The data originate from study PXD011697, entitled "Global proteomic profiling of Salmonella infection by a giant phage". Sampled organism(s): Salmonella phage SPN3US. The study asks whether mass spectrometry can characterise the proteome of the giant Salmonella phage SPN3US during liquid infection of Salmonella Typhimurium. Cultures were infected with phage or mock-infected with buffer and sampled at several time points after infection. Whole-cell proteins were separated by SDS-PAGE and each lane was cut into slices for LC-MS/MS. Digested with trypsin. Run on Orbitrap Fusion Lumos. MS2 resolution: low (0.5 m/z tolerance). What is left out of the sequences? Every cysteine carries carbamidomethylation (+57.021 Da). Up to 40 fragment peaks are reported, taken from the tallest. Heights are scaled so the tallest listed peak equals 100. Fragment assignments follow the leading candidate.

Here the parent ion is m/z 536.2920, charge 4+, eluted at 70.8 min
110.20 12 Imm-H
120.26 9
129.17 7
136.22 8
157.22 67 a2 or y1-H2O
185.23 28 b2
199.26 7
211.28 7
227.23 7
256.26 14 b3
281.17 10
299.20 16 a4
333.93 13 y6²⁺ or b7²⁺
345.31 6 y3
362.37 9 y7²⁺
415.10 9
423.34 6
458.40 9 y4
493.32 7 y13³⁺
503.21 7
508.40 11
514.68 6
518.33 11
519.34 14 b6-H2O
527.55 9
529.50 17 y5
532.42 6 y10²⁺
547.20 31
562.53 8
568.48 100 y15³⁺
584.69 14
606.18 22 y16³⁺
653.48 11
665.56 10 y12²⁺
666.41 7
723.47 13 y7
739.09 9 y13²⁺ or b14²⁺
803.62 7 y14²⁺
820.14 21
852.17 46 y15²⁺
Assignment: AIAALPEM(ox)HELNIGHAIIGR
Certainty: secure
Elemental formula: C94H156N28O27S
Precursor mass error: -1.2 ppm
Observed mass: 2141.139 Da
Residues the ladder does not order: A1-I2, H9-E10, L11-I13, G14-H15, I18-R20